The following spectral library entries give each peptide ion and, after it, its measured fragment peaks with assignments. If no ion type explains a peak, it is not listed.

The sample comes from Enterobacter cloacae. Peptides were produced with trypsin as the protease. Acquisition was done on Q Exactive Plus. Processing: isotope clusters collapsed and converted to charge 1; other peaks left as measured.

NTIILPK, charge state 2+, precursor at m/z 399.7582
70.066 24 immonium P
74.061 14 immonium T
84.082 15 immonium K-17
86.097 71 immonium L/I
87.056 27 a1
101.108 2 immonium K
129.103 19 y1-18
130.087 6 y1-17
147.113 17 y1
187.145 8 internal TI-28
188.103 25 a2
197.129 13 internal TI-18
198.088 10 b2-18
199.181 4 internal II-28
215.139 4 internal TI
216.098 14 b2
226.155 12 y2-18
227.176 9 internal II
244.166 100 y2
311.172 7 b3-18
312.153 4 b3-17
328.224 3 internal TII
329.183 3 b3
357.251 28 y3
390.754 4 precursor-18^2+
424.258 3 b4-18
425.240 5 b4-17
470.335 30 y4
537.340 3 b5-18
538.330 3 b5-17
583.419 18 y5
684.464 4 y6
Conf.: 0.99

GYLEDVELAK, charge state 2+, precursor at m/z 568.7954
84.045 4 immonium E-18
84.082 8 immonium K-17
86.097 87 immonium L/I
102.056 3 immonium E
129.103 11 y1-18
130.087 5 y1-17
136.076 40 immonium Y
147.113 10 y1
157.134 10 internal LA-28
185.129 12 internal LA
193.098 100 a2
215.105 2 internal DV
215.140 13 internal LE-28
218.151 9 y2
221.093 39 b2
229.118 3 internal VE
243.134 12 internal LE
326.135 2 internal EDV-18
331.235 12 y3
334.176 7 b3
342.204 3 internal VEL
344.145 10 internal EDV
358.162 6 internal LED
457.230 6 internal LEDV
460.278 9 y4
473.189 7 internal EDVE
559.788 3 precursor-18^2+
674.373 40 y6
785.405 9 y7-18
803.415 62 y7
916.500 46 y8
Conf.: 0.99

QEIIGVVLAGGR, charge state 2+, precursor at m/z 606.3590
84.045 8 immonium E-18
86.097 77 immonium L/I
101.072 8 a1
102.056 4 immonium E
129.067 4 internal AG
158.092 3 y1-17
171.113 3 internal IG
175.119 16 y1
230.114 12 a2
240.098 23 b2-18
241.081 7 b2-17
258.109 31 b2
289.163 7 y3
353.183 15 b3-18
354.165 11 b3-17
360.199 9 y4
371.193 20 b3
466.265 4 b4-18
467.250 7 b4-17
473.284 16 y5
524.275 10 b5-17
572.353 31 y6
597.356 31 precursor-18^2+
623.337 3 b6-17
671.422 11 y7
728.444 100 y8
841.527 59 y9
954.613 37 y10
Conf.: 0.99